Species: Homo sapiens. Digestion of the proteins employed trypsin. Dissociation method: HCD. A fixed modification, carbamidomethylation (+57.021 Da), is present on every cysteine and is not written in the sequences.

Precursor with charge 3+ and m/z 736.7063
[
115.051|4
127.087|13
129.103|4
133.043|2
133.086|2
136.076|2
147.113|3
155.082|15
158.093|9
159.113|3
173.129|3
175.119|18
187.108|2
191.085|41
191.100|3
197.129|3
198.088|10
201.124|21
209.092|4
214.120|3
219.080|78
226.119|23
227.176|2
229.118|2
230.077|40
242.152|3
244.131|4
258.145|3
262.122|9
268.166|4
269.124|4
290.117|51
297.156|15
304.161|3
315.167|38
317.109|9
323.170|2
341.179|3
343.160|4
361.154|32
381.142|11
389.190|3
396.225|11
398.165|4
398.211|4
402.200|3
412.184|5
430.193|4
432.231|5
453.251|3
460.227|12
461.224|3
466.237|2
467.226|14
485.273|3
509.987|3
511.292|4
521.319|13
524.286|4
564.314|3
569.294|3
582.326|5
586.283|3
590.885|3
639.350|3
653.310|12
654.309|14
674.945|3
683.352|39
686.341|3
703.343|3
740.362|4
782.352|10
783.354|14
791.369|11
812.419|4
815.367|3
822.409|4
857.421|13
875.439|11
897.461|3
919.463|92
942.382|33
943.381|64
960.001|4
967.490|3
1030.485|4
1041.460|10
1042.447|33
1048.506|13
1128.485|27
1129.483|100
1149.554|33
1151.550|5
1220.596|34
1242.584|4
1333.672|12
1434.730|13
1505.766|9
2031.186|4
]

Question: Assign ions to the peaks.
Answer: 147.113 = y1 | 521.319 = y4 | 822.409 = y7 | 919.463 = y8 | 1048.506 = y9 | 1149.554 = y10 | 1220.596 = y11 | 1333.672 = y12 | 1434.730 = y13 | 1505.766 = y14 | 960.001 = y19++ | 219.080 = b2 | 290.117 = b3 | 361.154 = b4 | 460.227 = b5 | 703.343 = b8 | 875.439 = b10 | 129.103 = y1-H2O | 1030.485 = y9-H2O | 155.082 = b2-CH4SO | 226.119 = b3-CH4SO | 297.156 = b4-CH4SO | 396.225 = b5-CH4SO | 639.350 = b8-CH4SO | 857.421 = b10-H2O | 191.085 = a2 | 262.122 = a3 | 432.231 = a5 | 214.120 = int(AAA) | 242.152 = int(AAV) | 244.131 = int(VGS) | 258.145 = int(SVA) | 315.167 = int(AVGS)

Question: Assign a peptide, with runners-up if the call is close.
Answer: M(+15.99)AAAVGSVATLATEPGEDAFRK
Match confidence: 99%
Other contenders: none

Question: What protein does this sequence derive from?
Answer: Nucleic acid dioxygenase ALKBH1 (ALKBH1, Q13686), residues 4 to 25.

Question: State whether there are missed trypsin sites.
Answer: Missed cleavages: 1; C-terminal to R21.

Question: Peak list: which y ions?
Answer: y1, y4, y7, y8, y9, y10, y11, y12, y13, y14 and y19.

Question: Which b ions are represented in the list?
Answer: b2, b3, b4, b5, b8 and b10.